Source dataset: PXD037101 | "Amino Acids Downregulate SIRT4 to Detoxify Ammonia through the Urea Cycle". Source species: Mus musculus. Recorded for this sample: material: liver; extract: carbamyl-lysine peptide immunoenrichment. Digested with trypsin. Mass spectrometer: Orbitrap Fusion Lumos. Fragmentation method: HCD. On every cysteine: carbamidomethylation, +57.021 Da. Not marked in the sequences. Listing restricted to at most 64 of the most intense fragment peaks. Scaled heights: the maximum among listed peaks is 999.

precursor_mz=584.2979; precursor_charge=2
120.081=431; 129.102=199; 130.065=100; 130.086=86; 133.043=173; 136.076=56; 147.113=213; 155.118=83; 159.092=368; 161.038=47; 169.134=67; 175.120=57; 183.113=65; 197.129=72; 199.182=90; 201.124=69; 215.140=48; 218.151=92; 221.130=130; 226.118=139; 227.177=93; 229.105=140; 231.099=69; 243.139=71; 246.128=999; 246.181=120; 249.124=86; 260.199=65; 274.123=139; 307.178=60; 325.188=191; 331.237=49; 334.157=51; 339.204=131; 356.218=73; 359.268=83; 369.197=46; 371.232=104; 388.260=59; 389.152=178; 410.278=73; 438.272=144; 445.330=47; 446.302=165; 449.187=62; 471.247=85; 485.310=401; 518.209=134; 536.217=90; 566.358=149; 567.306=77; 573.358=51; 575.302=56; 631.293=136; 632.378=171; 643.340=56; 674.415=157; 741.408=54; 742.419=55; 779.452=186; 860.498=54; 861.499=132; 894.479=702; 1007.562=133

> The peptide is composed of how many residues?
A total of 9 residues.

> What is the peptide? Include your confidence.
- CLDFWSLVK (prob. 0.99)

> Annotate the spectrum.
120.08 = imm(F) | 129.10 = y1-H2O | 130.09 = y1-NH3 | 133.04 = a1 | 147.11 = y1 | 159.09 = imm(W) | 183.11 = internal SL-H2O | 201.12 = internal SL | 215.14 = y4-NH3++ | 246.13 = a2 | 246.18 = y2 | 274.12 = b2 | 334.16 = internal FW | 359.27 = y3 | 389.15 = b3 | 446.30 = y4 | 449.19 = internal DFW | 518.21 = b4-H2O | 536.22 = b4 | 575.30 = parent-H2O++ | 632.38 = y5 | 779.45 = y6 | 894.48 = y7 | 1007.56 = y8